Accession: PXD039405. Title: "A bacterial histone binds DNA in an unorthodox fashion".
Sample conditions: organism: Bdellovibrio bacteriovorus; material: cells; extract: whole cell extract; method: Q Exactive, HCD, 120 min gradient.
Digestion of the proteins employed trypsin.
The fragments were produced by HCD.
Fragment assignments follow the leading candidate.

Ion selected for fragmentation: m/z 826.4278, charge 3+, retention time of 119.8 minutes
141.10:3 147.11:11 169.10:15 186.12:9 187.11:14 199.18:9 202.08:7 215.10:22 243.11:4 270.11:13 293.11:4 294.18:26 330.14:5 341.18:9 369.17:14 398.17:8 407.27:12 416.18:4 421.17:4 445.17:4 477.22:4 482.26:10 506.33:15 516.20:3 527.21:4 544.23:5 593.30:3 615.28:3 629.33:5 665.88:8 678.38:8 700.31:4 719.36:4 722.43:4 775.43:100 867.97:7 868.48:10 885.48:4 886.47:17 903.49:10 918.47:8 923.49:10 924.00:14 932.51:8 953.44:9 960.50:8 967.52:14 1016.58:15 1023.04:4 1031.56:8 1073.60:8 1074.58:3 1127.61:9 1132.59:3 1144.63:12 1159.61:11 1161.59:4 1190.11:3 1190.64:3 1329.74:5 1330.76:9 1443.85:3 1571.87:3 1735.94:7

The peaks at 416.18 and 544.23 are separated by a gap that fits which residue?
The observed gap, 128.05, agrees with the residue mass of glutamine (Q), 128.06.

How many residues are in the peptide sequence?
Length: 21 residues.

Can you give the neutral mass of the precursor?
The expression (m/z − 1.00728) × 3 evaluates to 2476.262 Da.

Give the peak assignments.
y1	147.11
y2	294.18
y3	407.27
y4	506.33
y6	678.38
y7	775.43
y8	903.49
y9	1016.58
y10	1144.63
y11	1329.74
y13	1571.87
y14 2+	867.97
y16 2+	967.52
y17 2+	1031.56
b2	215.10
b4	416.18
b5	544.23
b6	615.28
y8-H2O	885.48
y8-NH3	886.47
y10-NH3	1127.61
y15-NH3 2+	923.49
y17-NH3 2+	1023.04
b4-H2O	398.17
b5-NH3	527.21
a2	187.11
SN internal	202.08
NQ internal	243.11
PGD internal	270.11
YE internal	293.11
SNQ internal	330.14
PGDV internal	369.17
QYE internal	421.17
DSNQ internal	445.17
PGDVL internal	482.26
PGDVLF internal	629.33
y14 2+ isotope	868.48
y15-NH3 2+ isotope	924.00

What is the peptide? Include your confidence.
- VDSNQAQYELK[Carbamidomethyl]QLQPGDVLFK	probable, 90%

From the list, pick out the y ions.
y1, y2, y3, y4, y6, y7, y8, y9, y10, y11, y13, y14, y16 and y17.